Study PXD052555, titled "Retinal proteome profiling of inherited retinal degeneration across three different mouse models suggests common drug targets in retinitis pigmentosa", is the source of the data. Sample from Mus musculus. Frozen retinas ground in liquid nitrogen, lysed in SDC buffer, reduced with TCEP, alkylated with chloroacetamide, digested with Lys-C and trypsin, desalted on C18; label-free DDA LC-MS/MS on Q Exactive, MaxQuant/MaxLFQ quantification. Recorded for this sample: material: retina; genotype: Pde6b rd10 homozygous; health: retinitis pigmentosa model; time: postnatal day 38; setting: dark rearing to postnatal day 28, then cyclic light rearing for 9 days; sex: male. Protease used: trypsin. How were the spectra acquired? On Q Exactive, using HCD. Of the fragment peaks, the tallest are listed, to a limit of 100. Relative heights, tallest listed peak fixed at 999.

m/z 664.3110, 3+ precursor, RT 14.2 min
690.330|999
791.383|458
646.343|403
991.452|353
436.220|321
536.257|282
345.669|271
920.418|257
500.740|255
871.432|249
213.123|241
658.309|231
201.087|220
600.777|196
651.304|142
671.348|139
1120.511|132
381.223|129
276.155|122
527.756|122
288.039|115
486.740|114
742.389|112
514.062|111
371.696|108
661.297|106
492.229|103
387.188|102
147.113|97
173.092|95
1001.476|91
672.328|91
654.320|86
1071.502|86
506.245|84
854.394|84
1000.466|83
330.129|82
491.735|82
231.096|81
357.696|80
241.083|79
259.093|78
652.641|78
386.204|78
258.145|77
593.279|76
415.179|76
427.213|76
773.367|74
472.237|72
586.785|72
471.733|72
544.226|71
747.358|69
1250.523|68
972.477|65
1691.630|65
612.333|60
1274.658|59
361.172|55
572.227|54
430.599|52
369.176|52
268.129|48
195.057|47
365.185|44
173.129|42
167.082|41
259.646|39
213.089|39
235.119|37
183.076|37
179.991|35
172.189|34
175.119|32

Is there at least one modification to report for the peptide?
No modifications to list.

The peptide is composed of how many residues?
Residues: 17.

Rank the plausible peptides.
KREQEAEEAETPSTEEK - confident

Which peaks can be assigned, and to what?
y1 147.113
y2 276.155
y4 506.245
y5 593.279
y6 690.330
y6(2+) 345.669
y7 791.383
y8 920.418
y9 991.452
y10 1120.511
b5 671.348
b6 742.389
b6(2+) 371.696
b7 871.432
b7(2+) 436.220
b8 1000.466
b8(2+) 500.740
b9 1071.502
b9(2+) 536.257
b10(2+) 600.777
b11(2+) 651.304
y2-H2O 258.145
y3-H2O 387.188
y6-H2O 672.328
y7-H2O 773.367
b5-NH3 654.320
b7-NH3 854.394
b7-H2O(2+) 427.213
b8-H2O(2+) 491.735
b8-NH3(2+) 492.229
a8 972.477
prec-H2O(3+) 658.309
internal EA-CO 173.092
internal EA-H2O 183.076
internal EA 201.087
internal ET-H2O 213.089
internal ET 231.096
internal EE-H2O 241.083
internal EE 259.093
internal EAE 330.129
internal ETPS 415.179
internal PSTEE 544.226
b8 iso1 1001.476

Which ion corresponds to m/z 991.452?
m/z 991.452 is due to y9, that is, the last 9 residues (AETPSTEEK), charge 1+.

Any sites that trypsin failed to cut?
2, after K1 and R2.

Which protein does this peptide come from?
m7GpppX diphosphatase (Dcps, Q9DAR7), residues 11 to 27.

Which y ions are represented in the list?
y1, y2, y4, y5, y6, y7, y8, y9 and y10.